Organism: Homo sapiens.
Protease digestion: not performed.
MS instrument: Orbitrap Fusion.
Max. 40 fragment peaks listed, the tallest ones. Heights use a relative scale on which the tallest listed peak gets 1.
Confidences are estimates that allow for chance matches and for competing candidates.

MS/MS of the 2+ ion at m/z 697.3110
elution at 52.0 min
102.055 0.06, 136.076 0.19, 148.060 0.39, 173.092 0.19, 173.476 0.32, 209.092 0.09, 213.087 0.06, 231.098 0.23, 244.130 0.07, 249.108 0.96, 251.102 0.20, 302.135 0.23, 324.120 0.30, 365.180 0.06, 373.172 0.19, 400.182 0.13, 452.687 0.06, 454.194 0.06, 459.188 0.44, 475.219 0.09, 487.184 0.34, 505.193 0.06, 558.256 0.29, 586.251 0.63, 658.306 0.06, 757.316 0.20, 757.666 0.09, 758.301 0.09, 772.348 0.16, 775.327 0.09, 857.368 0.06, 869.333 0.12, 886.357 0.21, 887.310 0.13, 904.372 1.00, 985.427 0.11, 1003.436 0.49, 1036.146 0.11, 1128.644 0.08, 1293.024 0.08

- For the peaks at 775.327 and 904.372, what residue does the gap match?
  With a residue mass of 129.043, glutamate (E) matches the gap of 129.045.

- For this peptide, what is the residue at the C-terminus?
  Glutamate (E)

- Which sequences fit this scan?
  EPDYVNGEVAATE [0.99]

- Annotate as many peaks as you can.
  - 904.372: b8
- 249.108: y2
- 586.251: b5-H2O
- 1003.436: b9
- 148.060: y1
- 487.184: b4-H2O
- 324.120: b3-H2O
- 231.098: y2-H2O
- 302.135: y3-H2O
- 886.357: b8-H2O
- 757.316: b7-H2O
- 173.092: int(AT)
- 136.076: imm(Y)
- 373.172: y4-H2O
- 772.348: y8-H2O
- 400.182: int(VNGE)
- 985.427: b9-H2O
- 475.219: int(PDYV)
- 775.327: b7
- 758.301: b7-NH3
- 209.092: b2-H2O
- 244.130: int(AAT)
- 213.087: int(PD)
- 102.055: a1
- 505.193: b4
- 658.306: y7-H2O